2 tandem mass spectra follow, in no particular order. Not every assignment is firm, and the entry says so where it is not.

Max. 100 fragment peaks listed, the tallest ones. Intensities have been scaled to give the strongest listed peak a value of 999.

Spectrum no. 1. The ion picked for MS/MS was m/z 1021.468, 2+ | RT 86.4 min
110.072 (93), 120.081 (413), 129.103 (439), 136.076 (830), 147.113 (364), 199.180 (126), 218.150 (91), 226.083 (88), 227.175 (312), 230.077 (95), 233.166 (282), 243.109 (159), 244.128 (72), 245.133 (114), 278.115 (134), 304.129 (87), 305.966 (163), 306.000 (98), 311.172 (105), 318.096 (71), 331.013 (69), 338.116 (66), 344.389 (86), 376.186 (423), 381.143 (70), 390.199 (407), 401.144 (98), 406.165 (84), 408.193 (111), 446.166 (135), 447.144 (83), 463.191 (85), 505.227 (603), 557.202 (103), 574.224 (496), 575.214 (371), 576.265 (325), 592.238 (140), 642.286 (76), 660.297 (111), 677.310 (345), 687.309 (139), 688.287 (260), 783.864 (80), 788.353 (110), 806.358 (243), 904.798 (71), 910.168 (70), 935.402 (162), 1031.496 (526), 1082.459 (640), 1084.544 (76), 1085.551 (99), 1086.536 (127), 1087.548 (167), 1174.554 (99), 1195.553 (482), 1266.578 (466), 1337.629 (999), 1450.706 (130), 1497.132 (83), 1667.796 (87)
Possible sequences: {"EGYNQIAAIFEETAN[Deamidated]NEK": "98%"}
Protein match: Rubrerythrin (rbr, Q18A24)
Location: 36-53
Organism: Clostridioides difficile
Order taken from the database: E1-Q5, N16-E17
Peak assignments:
  1337.629 y12
  136.076 Y immonium
  1082.459 y9
  505.227 y4
  574.224 b5-18
  1195.553 y10
  1266.578 y11
  129.103 y1-18
  120.081 F immonium
  390.199 y3
  575.214 b5-17
  147.113 y1
  677.310 y6
  576.265 y5
  688.287 b6-17
  806.358 y7
  935.402 y8
  243.109 internal NQ
  592.238 b5
  687.309 b6-18
  446.166 b4-18
  278.115 internal YN
  1450.706 y13
  660.297 y6-17
  788.353 y7-18
  230.077 internal N[Deamidated]N
  406.165 internal FEE
  447.144 b4-17

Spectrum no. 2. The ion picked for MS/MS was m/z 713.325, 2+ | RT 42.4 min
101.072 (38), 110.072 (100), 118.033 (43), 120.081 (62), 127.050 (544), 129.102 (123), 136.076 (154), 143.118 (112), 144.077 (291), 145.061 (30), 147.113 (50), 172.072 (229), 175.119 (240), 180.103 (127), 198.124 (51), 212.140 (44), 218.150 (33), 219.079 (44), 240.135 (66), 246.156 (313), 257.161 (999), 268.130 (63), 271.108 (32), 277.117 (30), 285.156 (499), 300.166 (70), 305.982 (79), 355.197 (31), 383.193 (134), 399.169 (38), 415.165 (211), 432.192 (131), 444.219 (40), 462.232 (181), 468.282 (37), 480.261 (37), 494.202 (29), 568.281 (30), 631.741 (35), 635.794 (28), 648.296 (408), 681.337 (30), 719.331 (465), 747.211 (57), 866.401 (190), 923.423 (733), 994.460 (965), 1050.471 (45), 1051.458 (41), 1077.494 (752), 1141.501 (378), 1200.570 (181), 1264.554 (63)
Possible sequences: {"[Carbamidomethyl]-NLM[Oxidation]AGFAGESEAR": "70%", "other": "30%"}
Peak assignments:
  257.161 a2
  994.460 y10
  1077.494 y11-64
  923.423 y9
  285.156 b2
  719.331 y7
  648.296 y6
  1141.501 y11
  246.156 y2
  144.077 a1
  175.119 y1
  172.072 b1
  415.165 b3-17
  866.401 y8
  462.232 y4
  432.192 b3
  268.130 b2-17
  120.081 F immonium
  219.079 internal M[Oxidation]A
  1051.458 b10
  444.219 y4-18

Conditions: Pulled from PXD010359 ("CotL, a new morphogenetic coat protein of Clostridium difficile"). The biological source of the sample is Clostridioides difficile 630. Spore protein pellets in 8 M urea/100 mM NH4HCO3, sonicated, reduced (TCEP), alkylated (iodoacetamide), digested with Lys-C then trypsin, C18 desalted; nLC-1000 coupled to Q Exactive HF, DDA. Sample details: strain: 630; material: spores; extract: total spore proteins, urea 8 M. The protease here was trypsin. Instrument and fragmentation method: Q Exactive HF, HCD.